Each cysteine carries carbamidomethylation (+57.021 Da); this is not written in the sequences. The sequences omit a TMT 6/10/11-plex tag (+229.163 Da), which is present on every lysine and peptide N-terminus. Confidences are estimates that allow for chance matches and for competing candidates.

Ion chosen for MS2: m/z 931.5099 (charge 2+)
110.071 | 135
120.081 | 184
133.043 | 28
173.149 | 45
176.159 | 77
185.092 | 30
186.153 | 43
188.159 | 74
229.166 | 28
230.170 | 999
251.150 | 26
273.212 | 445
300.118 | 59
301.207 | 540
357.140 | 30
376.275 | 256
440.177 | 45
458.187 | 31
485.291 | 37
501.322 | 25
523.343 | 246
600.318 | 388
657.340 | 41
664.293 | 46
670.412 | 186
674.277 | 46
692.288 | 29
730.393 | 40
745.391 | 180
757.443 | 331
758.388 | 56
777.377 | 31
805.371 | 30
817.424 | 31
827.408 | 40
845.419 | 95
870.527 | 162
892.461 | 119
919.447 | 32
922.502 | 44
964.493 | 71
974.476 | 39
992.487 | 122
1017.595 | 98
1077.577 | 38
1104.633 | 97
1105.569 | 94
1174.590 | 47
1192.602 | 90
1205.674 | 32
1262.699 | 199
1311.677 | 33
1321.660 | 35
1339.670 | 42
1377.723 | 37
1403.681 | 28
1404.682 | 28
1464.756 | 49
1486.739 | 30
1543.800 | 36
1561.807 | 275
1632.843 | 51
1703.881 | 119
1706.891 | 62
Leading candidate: APSDGTSFLSFFK (0.99)
Molecular formula: C82[13C]8H134N16[15N]2O24
Calculated mass: 1861.0027 Da
Error: +1.3 ppm
Matched intensity: 81%
Backbone bonds with an ion: 12 of 12
Source protein: Myosin-VIIa (ck, Q9V3Z6)
Taxon: Drosophila melanogaster
Neutral mass: 1861.005 Da
Order not shown by the fragments: none
Peak labels:
110.071 | 135 (unknown)
120.081 | 184 (immonium F)
133.043 | 28 (unknown)
173.149 | 45 (unknown)
176.159 | 77 (unknown)
185.092 | 30 (PS internal)
186.153 | 43 (unknown)
188.159 | 74 (unknown)
229.166 | 28 (unknown)
230.170 | 999 (cleaved tag)
251.150 | 26 (unknown)
273.212 | 445 (a1)
300.118 | 59 (PSD internal)
301.207 | 540 (b1)
357.140 | 30 (PSDG internal)
376.275 | 256 (y1)
440.177 | 45 (unknown)
458.187 | 31 (PSDGT internal)
485.291 | 37 (b3)
501.322 | 25 (unknown)
523.343 | 246 (y2)
600.318 | 388 (b4)
657.340 | 41 (b5)
664.293 | 46 (unknown)
670.412 | 186 (y3)
674.277 | 46 (unknown)
692.288 | 29 (unknown)
730.393 | 40 (a6)
745.391 | 180 (unknown)
757.443 | 331 (y4)
758.388 | 56 (b6)
777.377 | 31 (unknown)
805.371 | 30 (unknown)
817.424 | 31 (a7)
827.408 | 40 (b7-H2O)
845.419 | 95 (b7)
870.527 | 162 (y5)
892.461 | 119 (unknown)
919.447 | 32 (unknown)
922.502 | 44 (parent-H2O^2)
964.493 | 71 (a8)
974.476 | 39 (b8-H2O)
992.487 | 122 (b8)
1017.595 | 98 (y6)
1077.577 | 38 (a9)
1104.633 | 97 (y7)
1105.569 | 94 (b9)
1174.590 | 47 (b10-H2O)
1192.602 | 90 (b10)
1205.674 | 32 (y8)
1262.699 | 199 (y9)
1311.677 | 33 (a11)
1321.660 | 35 (b11-H2O)
1339.670 | 42 (b11)
1377.723 | 37 (y10)
1403.681 | 28 (unknown)
1404.682 | 28 (unknown)
1464.756 | 49 (y11)
1486.739 | 30 (b12)
1543.800 | 36 (y12-H2O)
1561.807 | 275 (y12)
1632.843 | 51 (unknown)
1703.881 | 119 (unknown)
1706.891 | 62 (unknown)

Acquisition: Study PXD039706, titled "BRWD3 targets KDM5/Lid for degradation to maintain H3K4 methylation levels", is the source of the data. The analysed material came from Drosophila melanogaster. Experimental condition: material: embryos; time: 18-24 h after egg laying; extract: anti-HA immunoprecipitation; mixed conditions: BRWD3-HA IP and Oregon-R control IP, 3 replicates each. Proteins were digested with trypsin. Acquisition: HCD on Orbitrap Fusion.